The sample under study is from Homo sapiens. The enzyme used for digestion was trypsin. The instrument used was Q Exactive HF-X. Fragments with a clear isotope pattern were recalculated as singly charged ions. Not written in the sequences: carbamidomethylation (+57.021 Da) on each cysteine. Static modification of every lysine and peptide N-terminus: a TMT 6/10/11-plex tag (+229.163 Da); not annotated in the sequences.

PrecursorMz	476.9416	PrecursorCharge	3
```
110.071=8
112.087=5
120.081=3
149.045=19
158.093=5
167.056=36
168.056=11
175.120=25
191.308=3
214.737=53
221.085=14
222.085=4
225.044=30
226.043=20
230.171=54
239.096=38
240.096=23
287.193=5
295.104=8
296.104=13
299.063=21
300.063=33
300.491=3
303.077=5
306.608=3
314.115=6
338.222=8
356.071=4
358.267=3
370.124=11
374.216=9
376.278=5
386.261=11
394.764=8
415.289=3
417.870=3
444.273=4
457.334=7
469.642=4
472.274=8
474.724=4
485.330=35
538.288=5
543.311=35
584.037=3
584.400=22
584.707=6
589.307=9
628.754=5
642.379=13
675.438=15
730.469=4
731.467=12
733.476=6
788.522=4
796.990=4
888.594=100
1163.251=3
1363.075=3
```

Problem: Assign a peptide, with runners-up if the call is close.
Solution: GVVVAGQSQAGAR (prob. 99%)

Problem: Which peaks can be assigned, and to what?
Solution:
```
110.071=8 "?"
112.087=5 "imm R-17"
120.081=3 "?"
149.045=19 "?"
158.093=5 "y1-17"
167.056=36 "?"
168.056=11 "?"
175.120=25 "y1"
191.308=3 "?"
214.737=53 "?"
221.085=14 "?"
222.085=4 "?"
225.044=30 "?"
226.043=20 "?"
230.171=54 "cleaved tag"
239.096=38 "?"
240.096=23 "?"
287.193=5 "b1"
295.104=8 "?"
296.104=13 "?"
299.063=21 "?"
300.063=33 "?"
300.491=3 "?"
303.077=5 "?"
306.608=3 "?"
314.115=6 "?"
338.222=8 "?"
356.071=4 "?"
358.267=3 "a2"
370.124=11 "?"
374.216=9 "y4"
376.278=5 "?"
386.261=11 "b2"
394.764=8 "?"
415.289=3 "?"
417.870=3 "?"
444.273=4 "?"
457.334=7 "a3"
469.642=4 "?"
472.274=8 "?"
474.724=4 "?"
485.330=35 "b3"
538.288=5 "?"
543.311=35 "?"
584.037=3 "?"
584.400=22 "b4"
584.707=6 "?"
589.307=9 "y6"
628.754=5 "?"
642.379=13 "?"
675.438=15 "?"
730.469=4 "?"
731.467=12 "?"
733.476=6 "?"
788.522=4 "?"
796.990=4 "?"
888.594=100 "?"
1163.251=3 "?"
1363.075=3 "?"
```

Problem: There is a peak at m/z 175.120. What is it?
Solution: Ion y1 is the peak at m/z 175.120: the last residue (R), charge 1+.

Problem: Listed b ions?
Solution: b1, b2, b3 and b4.

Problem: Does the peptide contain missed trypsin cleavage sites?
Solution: Count: 0.